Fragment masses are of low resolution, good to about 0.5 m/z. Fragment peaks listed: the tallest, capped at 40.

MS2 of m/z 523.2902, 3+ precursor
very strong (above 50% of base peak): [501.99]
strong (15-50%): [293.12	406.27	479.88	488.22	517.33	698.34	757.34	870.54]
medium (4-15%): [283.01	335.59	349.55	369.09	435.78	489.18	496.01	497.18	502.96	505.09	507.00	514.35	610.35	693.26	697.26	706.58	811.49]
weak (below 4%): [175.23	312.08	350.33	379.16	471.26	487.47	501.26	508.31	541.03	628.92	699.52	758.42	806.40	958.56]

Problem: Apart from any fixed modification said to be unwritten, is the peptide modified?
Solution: Yes - a TMT 6/10/11-plex tag on the N-terminus and oxidation on M7.

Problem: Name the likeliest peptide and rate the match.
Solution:
#1 (tmt)-SGNPLLM(ox)LQGHR	0.99

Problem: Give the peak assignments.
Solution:
- y1, 175.23
- b4 2+, 293.12
- y2, 312.08
- y3, 369.09
- y6 2+, 379.16
- b6 2+, 406.27
- y7 2+, 435.78
- b7 2+, 479.88
- b3, 488.22
- b3 13C, 489.18
- y4, 497.18
- precursor-H2O 3+, 517.33
- y9 2+, 541.03
- y5, 610.35
- b10 2+, 628.92
- b11 2+, 697.26
- b5, 698.34
- b5 13C, 699.52
- y6, 757.34
- y6 13C, 758.42
- b6, 811.49
- y7, 870.54
- b7, 958.56

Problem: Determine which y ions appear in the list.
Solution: y1, y2, y3, y4, y5, y6, y7 and y9.

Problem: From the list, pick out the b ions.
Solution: b3, b4, b5, b6, b7, b10 and b11.